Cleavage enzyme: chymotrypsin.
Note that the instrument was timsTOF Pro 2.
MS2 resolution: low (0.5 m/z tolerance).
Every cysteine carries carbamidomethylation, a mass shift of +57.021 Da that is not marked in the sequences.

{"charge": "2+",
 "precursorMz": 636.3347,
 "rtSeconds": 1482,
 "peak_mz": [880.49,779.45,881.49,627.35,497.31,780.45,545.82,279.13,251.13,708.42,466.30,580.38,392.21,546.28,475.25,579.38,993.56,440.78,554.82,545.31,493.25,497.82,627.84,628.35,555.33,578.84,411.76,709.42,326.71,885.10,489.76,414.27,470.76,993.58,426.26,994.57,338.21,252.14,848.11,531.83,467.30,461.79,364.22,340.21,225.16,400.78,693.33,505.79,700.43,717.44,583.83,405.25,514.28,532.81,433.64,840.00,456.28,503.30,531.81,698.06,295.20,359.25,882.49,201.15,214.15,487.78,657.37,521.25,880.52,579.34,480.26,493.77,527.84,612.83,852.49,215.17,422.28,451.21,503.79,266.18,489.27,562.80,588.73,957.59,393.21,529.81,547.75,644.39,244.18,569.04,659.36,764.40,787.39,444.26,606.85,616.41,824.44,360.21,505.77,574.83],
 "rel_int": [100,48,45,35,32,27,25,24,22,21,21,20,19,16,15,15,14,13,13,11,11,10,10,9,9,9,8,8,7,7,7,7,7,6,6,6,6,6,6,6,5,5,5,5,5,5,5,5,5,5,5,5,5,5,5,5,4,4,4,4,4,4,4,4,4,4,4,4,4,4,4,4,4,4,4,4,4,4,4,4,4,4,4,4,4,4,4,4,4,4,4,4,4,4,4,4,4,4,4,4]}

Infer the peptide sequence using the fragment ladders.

Taking the precursor at m/z 636.3347 with its charge of 2+, we get a neutral mass of 1270.655 Da.

y series, read from the C-terminus, beginning at water plus a proton (19.018):
y2 338.21: +319.19 = perhaps R + Y (order unknown)
y3 466.30: +128.09 = K/Q
y4 579.38: +113.08 = L/I
y5 708.42: +129.04 = E
y6 779.45: +71.03 = A
y7 880.49: +101.04 = T
y8 993.56: +113.07 = L/I
Final y -> MH+: 278.10 = perhaps D + Y, or F + M, or M + M(+15.99) (order unknown)

b series from the N-terminal end, starting value H+ (1.007):
b2 279.13: +278.12 = perhaps D + Y, or F + M, or M + M(+15.99) (order unknown)
b3 392.21: +113.08 = L/I
b4 493.25: +101.04 = T
b6 693.33: +200.08 = perhaps A + E, or L/I + S, or T + V (order unknown)

From these steps alone: <gap 278.12>LTAEL(K/Q)<gap 319.19>. L is written for L/I.

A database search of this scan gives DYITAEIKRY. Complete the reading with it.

DY accounts for the 278.12 gap (calc. 278.090).
RY accounts for the 319.19 gap (calc. 319.164).
The whole peptide comes to 1270.656 Da, against 1270.655 measured.

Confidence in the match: 0.99
Identified fragments:
  338.21 y2
  466.30 y3
  579.38 y4
  708.42 y5
  779.45 y6
  880.49 y7
  440.78 y7++
  993.56 y8
  497.31 y8++
  578.84 y9++
  279.13 b2
  392.21 b3
  493.25 b4
  693.33 b6
  545.82 b9++
  475.25 b4-H2O
  546.28 b5-H2O
  251.13 a2
  364.22 a3
  627.35 parent-H2O++
  393.21 b3 isotope
  467.30 y3 isotope
  709.42 y5 isotope
  780.45 y6 isotope